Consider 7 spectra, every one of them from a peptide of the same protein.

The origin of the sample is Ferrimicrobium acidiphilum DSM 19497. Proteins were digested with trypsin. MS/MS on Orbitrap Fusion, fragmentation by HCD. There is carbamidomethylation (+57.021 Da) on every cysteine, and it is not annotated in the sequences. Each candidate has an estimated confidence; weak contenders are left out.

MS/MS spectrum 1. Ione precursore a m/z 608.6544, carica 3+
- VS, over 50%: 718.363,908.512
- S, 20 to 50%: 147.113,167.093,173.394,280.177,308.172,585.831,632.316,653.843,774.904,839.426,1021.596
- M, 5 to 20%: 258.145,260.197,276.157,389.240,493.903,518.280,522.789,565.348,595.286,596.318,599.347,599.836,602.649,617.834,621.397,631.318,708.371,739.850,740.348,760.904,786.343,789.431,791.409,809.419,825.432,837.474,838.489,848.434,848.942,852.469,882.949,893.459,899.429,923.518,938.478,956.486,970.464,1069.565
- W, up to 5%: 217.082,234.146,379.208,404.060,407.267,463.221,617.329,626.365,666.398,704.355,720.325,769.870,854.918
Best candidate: RRPYCVVLFDEIEK
Match probability: 0.99
Not ruled out: nothing close
Peaks accounted for: {"718.363": "b11++", "653.843": "b10++", "839.426": "b13++", "774.904": "b12++", "147.113": "y1", "518.280": "y4", "276.157": "y2", "258.145": "y2-H2O", "596.318": "b9++", "602.649": "precursor-H2O+++", "522.789": "b8++", "825.432": "y13-H2O++", "389.240": "y3", "893.459": "y7"}
Probably mixed in: HLDAGYELAWTPHLAK (3+, m/z 607.98): y5 565.348, y6 666.398, b7 786.343, y7 852.469, b8 899.429, b9 970.464

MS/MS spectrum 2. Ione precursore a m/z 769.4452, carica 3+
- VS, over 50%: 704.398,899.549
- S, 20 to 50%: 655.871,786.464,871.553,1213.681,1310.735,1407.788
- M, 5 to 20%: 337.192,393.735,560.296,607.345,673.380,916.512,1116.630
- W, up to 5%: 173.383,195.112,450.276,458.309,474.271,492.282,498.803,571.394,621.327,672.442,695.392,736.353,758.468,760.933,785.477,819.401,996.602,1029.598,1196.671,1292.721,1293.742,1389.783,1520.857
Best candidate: RFQQLIIPPPSIEDTIGILR
Match probability: 0.99
Not ruled out: nothing close
Peaks accounted for: {"899.549": "b7", "704.398": "y13++", "655.871": "y12++", "786.464": "b6", "1407.788": "y13", "1213.681": "y11", "871.553": "a7", "1310.735": "y12", "673.380": "b5", "607.345": "y11++", "916.512": "y8", "337.192": "b5++", "560.296": "b4", "393.735": "b6++", "1116.630": "y10", "672.442": "y6", "695.392": "y13-H2O++", "1029.598": "y9", "758.468": "a6", "458.309": "y4", "450.276": "b7++", "996.602": "b8", "195.112": "int PP", "760.933": "y14++", "1389.783": "y13-H2O", "498.803": "b8++", "1292.721": "y12-H2O", "621.327": "int PPPSIE", "571.394": "y5", "492.282": "int PPPSI"}

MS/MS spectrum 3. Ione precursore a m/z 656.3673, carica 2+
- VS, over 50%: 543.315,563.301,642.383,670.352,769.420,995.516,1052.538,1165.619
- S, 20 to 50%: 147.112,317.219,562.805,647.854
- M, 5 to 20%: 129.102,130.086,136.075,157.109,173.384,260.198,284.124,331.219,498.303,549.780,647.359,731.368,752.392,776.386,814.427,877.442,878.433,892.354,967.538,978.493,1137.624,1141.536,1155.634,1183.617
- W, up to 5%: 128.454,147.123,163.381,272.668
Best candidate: RIVEGDVPEGLK
Match probability: 0.99
Not ruled out: nothing close
Peaks accounted for: {"670.352": "b6", "769.420": "b7", "1165.619": "b11", "642.383": "y6", "1052.538": "b10", "995.516": "b9", "543.315": "y5", "647.854": "precursor-NH3++", "317.219": "y3", "147.112": "y1", "978.493": "b9-NH3", "1137.624": "y11-H2O", "284.124": "int PEG", "814.427": "y8", "129.102": "y1-H2O", "1155.634": "y11", "647.359": "precursor-H2O++", "130.086": "y1-NH3", "260.198": "y2", "752.392": "b7-NH3", "498.303": "b4"}

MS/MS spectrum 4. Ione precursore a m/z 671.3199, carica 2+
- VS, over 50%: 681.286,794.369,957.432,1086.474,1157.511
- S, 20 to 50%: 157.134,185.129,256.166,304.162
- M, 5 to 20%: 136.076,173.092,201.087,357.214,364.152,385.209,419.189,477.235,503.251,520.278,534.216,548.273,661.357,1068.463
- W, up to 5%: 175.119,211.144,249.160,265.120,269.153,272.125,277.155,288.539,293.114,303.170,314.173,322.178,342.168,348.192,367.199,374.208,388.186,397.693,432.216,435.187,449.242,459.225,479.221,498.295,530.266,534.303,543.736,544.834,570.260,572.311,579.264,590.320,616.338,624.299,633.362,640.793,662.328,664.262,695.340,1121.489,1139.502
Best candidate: ALAEYLFDDER
Match probability: 0.99
Not ruled out: nothing close
Peaks accounted for: {"957.432": "y7", "1157.511": "y9", "681.286": "y5", "794.369": "y6", "1086.474": "y8", "185.129": "b2", "157.134": "a2", "256.166": "b3", "304.162": "y2", "534.216": "y4", "201.087": "int AE", "364.152": "int AEY", "385.209": "b4", "548.273": "b5", "419.189": "y3", "520.278": "a5", "1068.463": "y8-H2O", "357.214": "a4", "661.357": "b6", "477.235": "int LAEY", "136.076": "imm Y", "173.092": "int AE-CO", "479.221": "y7++", "314.173": "int LAE", "175.119": "y1", "633.362": "a6", "249.160": "int YL-CO", "277.155": "int YL", "1139.502": "y9-H2O", "570.260": "y9-H2O++", "530.266": "b5-H2O", "579.264": "y9++", "367.199": "b4-H2O", "664.262": "y5-NH3", "397.693": "y6++", "293.114": "int EY", "265.120": "int EY-CO"}

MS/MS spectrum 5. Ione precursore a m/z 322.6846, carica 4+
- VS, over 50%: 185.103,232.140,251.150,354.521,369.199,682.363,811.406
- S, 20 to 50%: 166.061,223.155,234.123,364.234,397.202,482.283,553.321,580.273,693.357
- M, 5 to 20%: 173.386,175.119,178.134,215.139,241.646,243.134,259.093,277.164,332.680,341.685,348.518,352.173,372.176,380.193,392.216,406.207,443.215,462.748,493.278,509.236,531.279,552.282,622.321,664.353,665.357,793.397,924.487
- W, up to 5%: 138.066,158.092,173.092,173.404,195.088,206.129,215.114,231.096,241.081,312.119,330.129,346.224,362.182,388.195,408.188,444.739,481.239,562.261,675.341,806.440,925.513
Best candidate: LLHIEEALHGR
Match probability: 0.99
Not ruled out: nothing close
Peaks accounted for: {"369.199": "y3", "251.150": "int LH", "354.521": "y9+++", "232.140": "y2", "811.406": "y7", "185.103": "y3++", "682.363": "y6", "223.155": "int LH-CO", "553.321": "y5", "482.283": "y4", "397.202": "y7-H2O++", "364.234": "b3", "215.139": "int IE-CO", "175.119": "y1", "509.236": "int HIEE", "462.748": "y8++", "243.134": "int IE", "392.216": "y10+++", "406.207": "y7++", "493.278": "int LHIE", "531.279": "y9++", "924.487": "y8", "352.173": "y3-NH3", "277.164": "y5++", "332.680": "y6-H2O++", "793.397": "y7-H2O", "380.193": "int HIE", "372.176": "int IEE", "241.646": "y4++", "341.685": "y6++", "664.353": "y6-H2O", "443.215": "int IEEA", "259.093": "int EE", "215.114": "y2-NH3", "231.096": "int EE-CO", "330.129": "int EEA", "241.081": "int EE-H2O", "346.224": "b3-H2O", "362.182": "int HIE-H2O", "312.119": "int EEA-H2O", "806.440": "b7", "195.088": "int HG", "158.092": "y1-NH3"}

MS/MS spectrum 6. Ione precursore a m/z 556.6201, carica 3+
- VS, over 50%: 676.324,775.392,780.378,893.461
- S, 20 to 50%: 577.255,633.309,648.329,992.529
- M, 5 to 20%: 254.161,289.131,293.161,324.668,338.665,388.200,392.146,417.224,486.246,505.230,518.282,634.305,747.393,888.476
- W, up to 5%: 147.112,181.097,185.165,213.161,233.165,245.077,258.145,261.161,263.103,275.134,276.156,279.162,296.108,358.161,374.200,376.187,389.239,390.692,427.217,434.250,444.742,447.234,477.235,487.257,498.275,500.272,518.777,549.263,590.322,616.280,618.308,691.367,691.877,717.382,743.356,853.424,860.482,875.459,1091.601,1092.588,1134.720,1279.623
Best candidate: RPYCVVLFDEIEK
Match probability: 0.99
Not ruled out: nothing close
Peaks accounted for: {"893.461": "y7", "676.324": "b5", "780.378": "y6", "775.392": "b6", "577.255": "b4", "633.309": "y5", "648.329": "a5", "992.529": "y8", "289.131": "b4++", "888.476": "b7", "747.393": "a6", "254.161": "b2", "518.282": "y4", "505.230": "int LFDE", "338.665": "b5++", "392.146": "int FDE", "417.224": "b3", "388.200": "b6++", "390.692": "y6++", "389.239": "y3", "447.234": "y7++", "276.156": "y2", "444.742": "b7++", "233.165": "int LF-CO", "185.165": "int VL-CO", "147.112": "y1", "258.145": "y2-H2O", "263.103": "int FD", "860.482": "a7", "245.077": "int DE", "376.187": "int LFD", "500.272": "y4-H2O", "1279.623": "b10", "549.263": "a4", "358.161": "int DEI", "1091.601": "y9", "261.161": "int LF", "875.459": "y7-H2O", "616.280": "y5-NH3", "213.161": "int VL"}

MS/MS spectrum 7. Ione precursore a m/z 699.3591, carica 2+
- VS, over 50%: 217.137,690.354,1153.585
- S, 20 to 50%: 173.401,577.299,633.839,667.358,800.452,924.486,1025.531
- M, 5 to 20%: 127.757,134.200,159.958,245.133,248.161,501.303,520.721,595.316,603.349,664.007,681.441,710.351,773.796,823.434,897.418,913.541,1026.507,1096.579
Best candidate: MIGATTLDEYRK
Match probability: 0.99
Not ruled out: nothing close
Peaks accounted for: {"1153.585": "y10", "690.354": "precursor-H2O++", "217.137": "a2", "577.299": "y10++", "1025.531": "y8", "924.486": "y7", "633.839": "y11++", "710.351": "y5", "245.133": "b2", "595.316": "y4", "823.434": "y6", "1096.579": "y9"}

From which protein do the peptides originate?
Chaperone protein ClpB (clpB, A0A0D8FVV8).

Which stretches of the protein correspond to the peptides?
RIVEGDVPEGLK (210-221), MIGATTLDEYRK (298-309), RFQQLIIPPPSIEDTIGILR (320-339), LLHIEEALHGR (550-560), ALAEYLFDDER (608-618), RRPYCVVLFDEIEK (659-672), RPYCVVLFDEIEK (660-672).

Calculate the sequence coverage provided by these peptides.
80 of 826 residues; coverage 10%.